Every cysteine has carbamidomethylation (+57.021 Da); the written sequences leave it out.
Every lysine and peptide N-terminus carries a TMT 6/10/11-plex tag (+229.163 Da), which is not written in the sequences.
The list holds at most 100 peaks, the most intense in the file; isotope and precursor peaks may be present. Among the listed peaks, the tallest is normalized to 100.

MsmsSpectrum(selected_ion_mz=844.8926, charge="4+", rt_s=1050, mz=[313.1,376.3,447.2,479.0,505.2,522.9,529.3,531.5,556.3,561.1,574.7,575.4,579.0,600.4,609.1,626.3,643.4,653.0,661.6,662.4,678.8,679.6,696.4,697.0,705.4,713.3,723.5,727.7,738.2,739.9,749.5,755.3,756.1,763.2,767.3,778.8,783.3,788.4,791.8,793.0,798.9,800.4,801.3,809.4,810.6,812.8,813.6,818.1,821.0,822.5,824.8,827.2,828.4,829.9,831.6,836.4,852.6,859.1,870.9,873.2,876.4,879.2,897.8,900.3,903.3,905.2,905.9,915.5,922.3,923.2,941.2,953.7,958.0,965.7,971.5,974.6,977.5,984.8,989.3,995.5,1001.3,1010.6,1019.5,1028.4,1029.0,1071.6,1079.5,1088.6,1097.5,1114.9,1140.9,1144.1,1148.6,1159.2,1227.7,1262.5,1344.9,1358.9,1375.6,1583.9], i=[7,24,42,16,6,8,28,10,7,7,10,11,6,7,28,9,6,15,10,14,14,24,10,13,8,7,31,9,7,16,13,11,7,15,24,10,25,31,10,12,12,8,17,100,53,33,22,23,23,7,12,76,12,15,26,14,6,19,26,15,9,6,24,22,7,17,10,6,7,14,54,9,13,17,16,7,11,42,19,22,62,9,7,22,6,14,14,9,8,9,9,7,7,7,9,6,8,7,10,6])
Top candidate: AEVPSSSSSSSSSSSSSSSSSSSSSSSSSQAK (high)
Formula: C123[13C]8H220N36[15N]2O65 | Error: +3.7 ppm | Cleavages seen: 22 of 31 | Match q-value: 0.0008 | Protein: Zinc finger protein 865 (ZNF865, P0CJ78) | Residues: 89-120 | Protein's organism: Homo sapiens | Neutral mass: 3375.541 Da | Order not shown by the fragments: A1-V3
Labelled peaks: 376.3: y1, 447.2: y2, 529.3: b3, 575.4: y3, 626.3: b4, 662.4: y4, 713.3: b5, 723.5: y13^2+, 749.5: y5, 800.4: b6, 827.2: b16-18^2+, 836.4: y6, 897.8: y17^2+, 923.2: b18^2+, 941.2: y18^2+, 974.6: b8, 984.8: y19^2+, 1010.6: y8, 1028.4: y20^2+, 1071.6: y21^2+, 1079.5: y9-18, 1097.5: y9, 1114.9: y22^2+, 1140.9: b23^2+, 1148.6: b10, 1227.7: b25^2+, 1583.9: b15

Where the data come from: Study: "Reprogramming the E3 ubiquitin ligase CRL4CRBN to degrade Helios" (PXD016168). Sample origin: Homo sapiens. Conditions of this sample: run type: fraction series; strain: Jurkat; material: cells; health: T-cell acute lymphoblastic leukemia cell line; time: 4 hours; tmt channels: vehicle (DMSO) x3, ALV1 1 µM, ALV2 1 µM; fraction: 13. Proteins were subjected to digestion with trypsin. These are CID spectra acquired on Orbitrap Fusion Lumos. Expect fragment mass errors of up to 0.5 m/z.